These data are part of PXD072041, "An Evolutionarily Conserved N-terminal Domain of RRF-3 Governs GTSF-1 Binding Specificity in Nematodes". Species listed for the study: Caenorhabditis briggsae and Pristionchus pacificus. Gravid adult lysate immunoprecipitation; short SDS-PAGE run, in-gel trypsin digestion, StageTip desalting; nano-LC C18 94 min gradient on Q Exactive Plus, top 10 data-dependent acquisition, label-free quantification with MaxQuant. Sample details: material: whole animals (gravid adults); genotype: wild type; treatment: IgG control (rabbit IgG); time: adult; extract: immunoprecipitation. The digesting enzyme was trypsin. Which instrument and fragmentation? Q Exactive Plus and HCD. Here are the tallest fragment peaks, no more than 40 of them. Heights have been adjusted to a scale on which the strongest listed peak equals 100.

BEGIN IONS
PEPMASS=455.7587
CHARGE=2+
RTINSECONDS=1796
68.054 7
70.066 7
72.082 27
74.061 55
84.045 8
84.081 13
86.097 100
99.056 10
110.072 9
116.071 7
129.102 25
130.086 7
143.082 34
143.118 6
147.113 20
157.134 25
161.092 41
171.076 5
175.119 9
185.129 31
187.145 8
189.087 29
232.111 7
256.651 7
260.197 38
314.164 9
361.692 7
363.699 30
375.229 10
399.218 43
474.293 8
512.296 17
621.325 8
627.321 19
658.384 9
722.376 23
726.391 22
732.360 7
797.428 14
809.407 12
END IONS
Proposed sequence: IAVDHSIR - 0.99
PTMs: none
Bonds covered: 5 of 7
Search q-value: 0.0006
Measured neutral mass: 909.503 Da
Marked peaks:
175.119 → y1
512.296 → y4
256.651 → y4(2+)
627.321 → y5
314.164 → y5(2+)
726.391 → y6
363.699 → y6(2+)
797.428 → y7
185.129 → b2
157.134 → a2
72.082 → imm(V)
86.097 → imm(L/I)
110.072 → imm(H)